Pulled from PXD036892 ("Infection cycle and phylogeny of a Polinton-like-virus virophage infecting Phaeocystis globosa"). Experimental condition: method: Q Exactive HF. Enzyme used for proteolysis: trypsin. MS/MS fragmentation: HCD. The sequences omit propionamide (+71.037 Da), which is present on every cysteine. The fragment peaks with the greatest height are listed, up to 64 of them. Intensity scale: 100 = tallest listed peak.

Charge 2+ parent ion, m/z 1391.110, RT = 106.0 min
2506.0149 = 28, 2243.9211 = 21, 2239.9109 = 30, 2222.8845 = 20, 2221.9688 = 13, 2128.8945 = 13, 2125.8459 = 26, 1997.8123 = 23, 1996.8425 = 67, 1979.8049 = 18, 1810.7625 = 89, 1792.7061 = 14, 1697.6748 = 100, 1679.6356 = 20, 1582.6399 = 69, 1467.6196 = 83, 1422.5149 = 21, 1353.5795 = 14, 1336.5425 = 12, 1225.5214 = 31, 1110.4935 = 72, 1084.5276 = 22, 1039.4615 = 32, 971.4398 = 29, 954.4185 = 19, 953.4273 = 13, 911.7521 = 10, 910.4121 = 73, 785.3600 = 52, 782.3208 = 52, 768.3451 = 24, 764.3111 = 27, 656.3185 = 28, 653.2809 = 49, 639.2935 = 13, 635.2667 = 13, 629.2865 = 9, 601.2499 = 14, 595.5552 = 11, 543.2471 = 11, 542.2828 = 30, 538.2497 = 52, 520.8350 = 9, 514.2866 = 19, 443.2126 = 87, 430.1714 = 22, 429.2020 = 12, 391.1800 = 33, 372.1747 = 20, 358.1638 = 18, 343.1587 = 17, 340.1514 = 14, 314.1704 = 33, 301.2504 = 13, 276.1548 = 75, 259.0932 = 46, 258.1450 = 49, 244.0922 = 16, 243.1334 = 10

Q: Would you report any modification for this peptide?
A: Negative.

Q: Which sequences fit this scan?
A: ALEEVNEWLDDNQDAEKEDFDEK
Confidence: very strong, 99%
Also possible: none found

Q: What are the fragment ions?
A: 243.1334 [int LE], 244.0922 [int NE], 258.1450 [y2-H2O], 259.0932 [int EE], 276.1548 [y2], 314.1704 [b3], 343.1587 [int EVN], 372.1747 [int LEE], 391.1800 [y3], 430.1714 [int NEW], 443.2126 [b4], 514.2866 [a5], 538.2497 [y4], 542.2828 [b5], 635.2667 [y5-H2O], 639.2935 [b6-NH3], 653.2809 [y5], 656.3185 [b6], 764.3111 [y6-H2O], 768.3451 [b7-NH3], 782.3208 [y6], 785.3600 [b7], 910.4121 [y7], 953.4273 [b8-H2O], 954.4185 [b8-NH3], 971.4398 [b8], 1039.4615 [y8], 1084.5276 [b9], 1110.4935 [y9], 1225.5214 [y10], 1336.5425 [y11-NH3], 1353.5795 [y11], 1467.6196 [y12], 1582.6399 [y13], 1679.6356 [y14-H2O], 1697.6748 [y14], 1810.7625 [y15], 1979.8049 [y16-NH3], 1996.8425 [y16], 2125.8459 [y17], 2128.8945 [b18], 2222.8845 [y18-NH3], 2239.9109 [y18], 2243.9211 [b19], 2506.0149 [b21]

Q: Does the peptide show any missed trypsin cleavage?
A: 1 missed, following K17.

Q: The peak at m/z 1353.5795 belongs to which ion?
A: Peak m/z 1353.5795 -> y11: the last 11 residues (QDAEKEDFDEK), charge 1+.

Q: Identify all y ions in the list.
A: y2, y3, y4, y5, y6, y7, y8, y9, y10, y11, y12, y13, y14, y15, y16, y17 and y18.